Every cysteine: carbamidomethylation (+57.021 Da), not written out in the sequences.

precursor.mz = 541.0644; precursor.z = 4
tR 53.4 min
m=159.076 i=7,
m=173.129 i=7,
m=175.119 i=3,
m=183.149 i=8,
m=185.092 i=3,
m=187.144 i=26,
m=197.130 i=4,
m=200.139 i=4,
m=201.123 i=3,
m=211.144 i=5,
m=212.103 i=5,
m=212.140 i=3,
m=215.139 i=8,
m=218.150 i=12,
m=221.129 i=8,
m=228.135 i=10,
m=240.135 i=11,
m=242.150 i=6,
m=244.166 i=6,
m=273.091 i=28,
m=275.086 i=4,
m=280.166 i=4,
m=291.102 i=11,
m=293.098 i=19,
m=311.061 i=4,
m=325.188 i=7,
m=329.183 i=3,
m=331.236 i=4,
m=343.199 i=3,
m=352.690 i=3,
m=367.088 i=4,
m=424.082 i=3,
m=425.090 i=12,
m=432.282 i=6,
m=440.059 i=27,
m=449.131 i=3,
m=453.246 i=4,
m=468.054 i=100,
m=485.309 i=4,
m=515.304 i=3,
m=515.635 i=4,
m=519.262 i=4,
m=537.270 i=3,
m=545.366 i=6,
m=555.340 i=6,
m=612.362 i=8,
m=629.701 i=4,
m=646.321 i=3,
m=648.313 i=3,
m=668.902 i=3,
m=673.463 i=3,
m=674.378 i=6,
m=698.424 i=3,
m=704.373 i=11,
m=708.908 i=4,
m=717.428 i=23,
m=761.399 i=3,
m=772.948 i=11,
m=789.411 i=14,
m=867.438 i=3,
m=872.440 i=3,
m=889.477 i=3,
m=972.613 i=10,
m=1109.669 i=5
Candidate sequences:
* GTVQTIQPLNHGELKLTLAK 99%
Mods: none | Elemental formula: C96H165N27O29 | Theoretical neutral mass: 2160.2267 Da | Share of listed intensity explained: 26% | Cleavages seen: 11 of 19 | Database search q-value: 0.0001 | Observed mass: 2160.228 Da | Order not shown by the fragments: G1-T2, V3-Q7, G12-L14, A19-K20
Ion assignments:
m/z 717.428: y13++
m/z 218.150: y2
m/z 240.135: b3-H2O
m/z 772.948: y14-NH3++
m/z 972.613: y9
m/z 612.362: y11++
m/z 325.188: internal PLN
m/z 159.076: b2
m/z 545.366: y5
m/z 432.282: y4
m/z 555.340: y10++
m/z 1109.669: y10
m/z 331.236: y3
m/z 200.139: y2-H2O
m/z 453.246: internal QPLN
m/z 648.313: internal PLNHGE
m/z 668.902: y12++
m/z 673.463: y6
m/z 329.183: internal TVQ
m/z 201.123: y2-NH3
m/z 343.199: internal QTI

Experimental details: Digest: trypsin. Instrument: Q Exactive, HCD.